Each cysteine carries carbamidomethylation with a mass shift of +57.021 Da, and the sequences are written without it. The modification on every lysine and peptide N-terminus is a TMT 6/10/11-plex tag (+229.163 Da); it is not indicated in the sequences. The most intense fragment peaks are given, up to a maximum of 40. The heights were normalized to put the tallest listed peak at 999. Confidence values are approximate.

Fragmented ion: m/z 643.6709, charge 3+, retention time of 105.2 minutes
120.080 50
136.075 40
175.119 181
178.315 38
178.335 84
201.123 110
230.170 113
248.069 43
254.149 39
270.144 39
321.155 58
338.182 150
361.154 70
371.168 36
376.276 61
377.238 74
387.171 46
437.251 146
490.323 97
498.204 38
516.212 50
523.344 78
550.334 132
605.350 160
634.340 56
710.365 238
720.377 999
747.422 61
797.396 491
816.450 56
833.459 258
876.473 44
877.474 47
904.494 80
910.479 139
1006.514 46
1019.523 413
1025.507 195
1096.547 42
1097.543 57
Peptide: FIDDLADLSCLVYR 99%
Modifications: only the fixed ones
Mass error: -0.4 ppm
Cleavages seen: 13 of 13
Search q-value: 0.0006
Source protein: Enhancer of rudimentary homolog (ERH, P84090)
Location: 60-73
Organism: Homo sapiens
Order not shown by the fragments: none
Ions assigned:
120.080 imm. F
136.075 imm. Y
175.119 y1
201.123 internal LS
230.170 cleaved tag
248.069 internal SC
321.155 y2-NH3
338.182 y2
361.154 internal LSC
377.238 b1
437.251 y3
490.323 b2
550.334 y4
605.350 b3
710.365 y5
720.377 b4
797.396 y6
833.459 b5
904.494 b6
910.479 y7
1019.523 b7
1025.507 y8
1096.547 y9

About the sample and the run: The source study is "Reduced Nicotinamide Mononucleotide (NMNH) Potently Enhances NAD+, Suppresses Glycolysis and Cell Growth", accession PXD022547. Organism: Homo sapiens. Conditions of this sample: material: cultured cells. The protein sample was treated with trypsin for digestion. Note that the data were acquired on Orbitrap Fusion Lumos with HCD fragmentation.